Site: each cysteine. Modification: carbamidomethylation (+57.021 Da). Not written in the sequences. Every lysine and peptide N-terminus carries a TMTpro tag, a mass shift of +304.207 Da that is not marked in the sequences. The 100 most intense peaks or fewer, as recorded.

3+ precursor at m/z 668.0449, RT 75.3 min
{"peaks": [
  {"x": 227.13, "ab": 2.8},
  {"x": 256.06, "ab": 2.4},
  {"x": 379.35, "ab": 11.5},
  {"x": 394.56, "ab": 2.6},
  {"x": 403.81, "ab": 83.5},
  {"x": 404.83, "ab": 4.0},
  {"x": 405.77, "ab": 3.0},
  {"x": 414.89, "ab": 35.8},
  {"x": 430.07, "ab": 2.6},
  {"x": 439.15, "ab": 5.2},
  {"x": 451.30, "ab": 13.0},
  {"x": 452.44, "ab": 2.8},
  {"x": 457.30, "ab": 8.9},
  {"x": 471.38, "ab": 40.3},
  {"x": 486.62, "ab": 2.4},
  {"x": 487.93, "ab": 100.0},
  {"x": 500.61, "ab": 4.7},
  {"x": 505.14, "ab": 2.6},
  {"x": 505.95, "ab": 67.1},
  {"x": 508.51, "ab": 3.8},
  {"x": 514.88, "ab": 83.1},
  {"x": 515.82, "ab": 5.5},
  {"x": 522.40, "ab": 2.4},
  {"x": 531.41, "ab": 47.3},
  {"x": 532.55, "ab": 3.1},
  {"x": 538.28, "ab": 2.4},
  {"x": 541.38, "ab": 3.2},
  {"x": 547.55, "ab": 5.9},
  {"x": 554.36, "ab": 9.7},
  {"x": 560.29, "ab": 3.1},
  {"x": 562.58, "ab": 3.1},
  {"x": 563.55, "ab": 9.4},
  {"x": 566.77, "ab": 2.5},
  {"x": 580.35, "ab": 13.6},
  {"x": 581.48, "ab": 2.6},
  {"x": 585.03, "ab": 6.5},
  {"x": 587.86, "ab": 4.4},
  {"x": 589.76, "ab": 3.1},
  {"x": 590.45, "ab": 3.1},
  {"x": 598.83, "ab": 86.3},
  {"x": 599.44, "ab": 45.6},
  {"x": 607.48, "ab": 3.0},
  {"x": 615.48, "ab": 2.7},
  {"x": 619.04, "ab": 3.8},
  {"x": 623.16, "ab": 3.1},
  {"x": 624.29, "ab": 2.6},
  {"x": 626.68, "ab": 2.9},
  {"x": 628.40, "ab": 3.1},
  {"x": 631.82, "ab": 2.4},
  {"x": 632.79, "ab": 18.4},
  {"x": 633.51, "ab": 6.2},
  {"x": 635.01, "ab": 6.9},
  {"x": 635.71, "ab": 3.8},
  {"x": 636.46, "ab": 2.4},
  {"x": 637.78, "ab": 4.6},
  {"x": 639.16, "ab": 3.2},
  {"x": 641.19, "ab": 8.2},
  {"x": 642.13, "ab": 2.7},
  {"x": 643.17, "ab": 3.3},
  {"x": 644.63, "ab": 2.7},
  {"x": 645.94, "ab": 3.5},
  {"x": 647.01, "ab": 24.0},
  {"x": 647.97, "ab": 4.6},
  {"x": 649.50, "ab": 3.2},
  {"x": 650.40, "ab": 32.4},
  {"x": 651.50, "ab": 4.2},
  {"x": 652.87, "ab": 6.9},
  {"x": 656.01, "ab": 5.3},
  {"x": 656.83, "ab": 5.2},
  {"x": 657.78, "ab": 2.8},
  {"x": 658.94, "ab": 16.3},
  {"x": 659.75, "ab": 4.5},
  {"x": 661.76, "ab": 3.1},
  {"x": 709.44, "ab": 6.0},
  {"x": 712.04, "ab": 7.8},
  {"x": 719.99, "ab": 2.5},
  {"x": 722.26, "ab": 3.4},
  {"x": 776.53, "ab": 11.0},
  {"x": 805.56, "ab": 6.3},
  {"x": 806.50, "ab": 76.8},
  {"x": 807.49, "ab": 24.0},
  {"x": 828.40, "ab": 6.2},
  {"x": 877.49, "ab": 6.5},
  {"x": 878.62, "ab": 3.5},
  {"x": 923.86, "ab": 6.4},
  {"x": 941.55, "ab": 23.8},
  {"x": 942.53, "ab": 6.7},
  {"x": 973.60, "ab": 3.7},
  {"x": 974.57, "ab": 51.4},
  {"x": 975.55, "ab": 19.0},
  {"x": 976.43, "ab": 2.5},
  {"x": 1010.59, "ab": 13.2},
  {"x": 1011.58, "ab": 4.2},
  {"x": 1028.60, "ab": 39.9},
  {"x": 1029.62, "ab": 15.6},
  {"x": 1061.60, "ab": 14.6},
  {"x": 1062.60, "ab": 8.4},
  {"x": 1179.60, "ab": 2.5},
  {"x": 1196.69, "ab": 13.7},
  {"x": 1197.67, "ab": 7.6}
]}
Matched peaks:
- 451.30: y1
- 580.35: y2
- 709.44: y3
- 806.50: y4
- 403.81: y4^2+
- 877.49: y5
- 974.57: y6
- 487.93: y6^2+
- 1061.60: y7
- 531.41: y7^2+
- 587.86: y8^2+
- 541.38: b2
- 628.40: b3
- 379.35: b4^2+
- 828.40: b5
- 414.89: b5^2+
- 941.55: b6
- 471.38: b6^2+
- 1028.60: b7
- 514.88: b7^2+
- 563.55: b8^2+
- 1196.69: b9
- 598.83: b9^2+
- 776.53: b12^2+
- 1010.59: b7-H2O
- 505.95: b7-H2O^2+
- 554.36: b8-H2O^2+
- 452.44: y1 13C
- 581.48: y2 13C
- 807.49: y4 13C
- 878.62: y5 13C
- 942.53: b6 13C
- 975.55: y6 13C
- 1011.58: b7-H2O 13C
- 1029.62: b7 13C
- 1062.60: y7 13C
- 1197.67: b9 13C
Peptide matches:
1) VHSEAISPAPEEK [0.99]
Modified residues: only the fixed ones
Elemental formula: C76[13C]14H146N18[15N]4O28
Error: +5.0 ppm
Share of listed intensity explained: 73%
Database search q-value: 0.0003
Taxon: Homo sapiens
Observed mass: 2001.113 Da

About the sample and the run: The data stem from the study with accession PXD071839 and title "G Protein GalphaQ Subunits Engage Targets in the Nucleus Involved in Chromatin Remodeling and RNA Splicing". Sample species: Homo sapiens. The proteins had been digested by trypsin. Instrument: Orbitrap Fusion; fragmentation: CID. Low-resolution MS/MS; allow 0.5 m/z on fragment masses.